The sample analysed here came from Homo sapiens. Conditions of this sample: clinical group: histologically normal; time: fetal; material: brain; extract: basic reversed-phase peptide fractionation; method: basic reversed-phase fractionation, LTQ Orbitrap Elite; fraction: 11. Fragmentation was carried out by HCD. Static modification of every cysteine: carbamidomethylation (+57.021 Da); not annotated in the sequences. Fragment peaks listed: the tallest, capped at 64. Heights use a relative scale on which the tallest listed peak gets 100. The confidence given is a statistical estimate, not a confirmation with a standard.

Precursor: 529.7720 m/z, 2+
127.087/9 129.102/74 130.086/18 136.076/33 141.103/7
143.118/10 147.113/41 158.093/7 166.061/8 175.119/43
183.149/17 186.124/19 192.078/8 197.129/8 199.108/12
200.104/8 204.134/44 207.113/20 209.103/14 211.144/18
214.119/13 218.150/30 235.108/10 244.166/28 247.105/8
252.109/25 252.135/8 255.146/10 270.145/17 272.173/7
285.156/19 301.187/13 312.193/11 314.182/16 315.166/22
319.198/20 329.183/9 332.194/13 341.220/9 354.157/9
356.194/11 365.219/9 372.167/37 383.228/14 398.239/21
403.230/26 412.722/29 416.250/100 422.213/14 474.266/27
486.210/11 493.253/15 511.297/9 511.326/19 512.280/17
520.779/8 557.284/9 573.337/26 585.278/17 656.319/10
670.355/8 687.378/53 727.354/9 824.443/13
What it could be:
  YAHNVAAQGK (0.99)
Mods: none; Chemical formula: C46H71N15O14; Mass error: -1.0 ppm; Share of listed intensity explained: 52%; Bonds covered: 8 of 9; Source protein: Rab GDP dissociation inhibitor alpha (GDI1, P31150); Position in protein: 339-348; Observed mass: 1057.529 Da; Residues whose order the peaks leave open: Y1-A2
Fragment matches:
y1-18 129.102
y1-17 130.086
imm(Y) 136.076
y1 147.113
y2-18 186.124
y2 204.134
a2 207.113
b2 235.108
int(NVA) 285.156
y3-18 314.182
y3-17 315.166
y3 332.194
b3-18 354.157
int(NVAA) 356.194
b3 372.167
y4 403.230
y8^2 412.722
int(AHNV) 422.213
y5 474.266
b4 486.210
a5 557.284
y6 573.337
b5 585.278
b6 656.319
y7-17 670.355
y7 687.378
b7 727.354
y8 824.443